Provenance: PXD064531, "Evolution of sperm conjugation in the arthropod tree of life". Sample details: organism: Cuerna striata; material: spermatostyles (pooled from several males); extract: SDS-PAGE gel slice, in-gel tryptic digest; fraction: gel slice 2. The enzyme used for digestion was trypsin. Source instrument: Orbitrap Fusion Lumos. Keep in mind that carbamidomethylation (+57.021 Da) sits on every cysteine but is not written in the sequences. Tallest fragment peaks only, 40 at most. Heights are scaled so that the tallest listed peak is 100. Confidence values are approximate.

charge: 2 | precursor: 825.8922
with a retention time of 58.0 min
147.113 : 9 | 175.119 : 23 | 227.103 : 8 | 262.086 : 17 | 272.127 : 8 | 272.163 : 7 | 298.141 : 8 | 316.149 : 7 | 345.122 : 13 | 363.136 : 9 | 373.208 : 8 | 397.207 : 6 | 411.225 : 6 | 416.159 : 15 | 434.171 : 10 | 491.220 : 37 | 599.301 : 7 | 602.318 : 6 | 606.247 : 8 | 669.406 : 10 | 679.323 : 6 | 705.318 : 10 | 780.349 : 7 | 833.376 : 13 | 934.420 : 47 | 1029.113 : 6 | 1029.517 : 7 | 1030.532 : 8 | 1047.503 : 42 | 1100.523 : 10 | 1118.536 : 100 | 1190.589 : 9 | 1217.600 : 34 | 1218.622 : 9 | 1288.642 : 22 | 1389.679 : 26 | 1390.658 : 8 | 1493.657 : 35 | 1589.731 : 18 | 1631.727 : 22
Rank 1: TCTAVALTQVDSNDR
Estimated probability: 0.99
Elemental formula: C65H111N21O27S
Calculated monoisotopic mass: 1649.7679 Da
Intensity explained: 66%
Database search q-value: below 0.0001
Neutral mass: 1649.770 Da
Stretches of unproven order: T1-C2, S12-D14
Peaks accounted for:
147.113 : 9 [?] | 175.119 : 23 [y(1)] | 227.103 : 8 [?] | 262.086 : 17 [b(2)] | 272.127 : 8 [?] | 272.163 : 7 [?] | 298.141 : 8 [?] | 316.149 : 7 [?] | 345.122 : 13 [b(3)-H2O] | 363.136 : 9 [b(3)] | 373.208 : 8 [?] | 397.207 : 6 [?] | 411.225 : 6 [?] | 416.159 : 15 [b(4)-H2O] | 434.171 : 10 [b(4)] | 491.220 : 37 [y(4)] | 599.301 : 7 [?] | 602.318 : 6 [?] | 606.247 : 8 [y(5)] | 669.406 : 10 [?] | 679.323 : 6 [?] | 705.318 : 10 [y(6)] | 780.349 : 7 [?] | 833.376 : 13 [y(7)] | 934.420 : 47 [y(8)] | 1029.113 : 6 [?] | 1029.517 : 7 [?] | 1030.532 : 8 [?] | 1047.503 : 42 [y(9)] | 1100.523 : 10 [y(10)-H2O] | 1118.536 : 100 [y(10)] | 1190.589 : 9 [?] | 1217.600 : 34 [y(11)] | 1218.622 : 9 [?] | 1288.642 : 22 [y(12)] | 1389.679 : 26 [y(13)] | 1390.658 : 8 [?] | 1493.657 : 35 [?] | 1589.731 : 18 [?] | 1631.727 : 22 [?]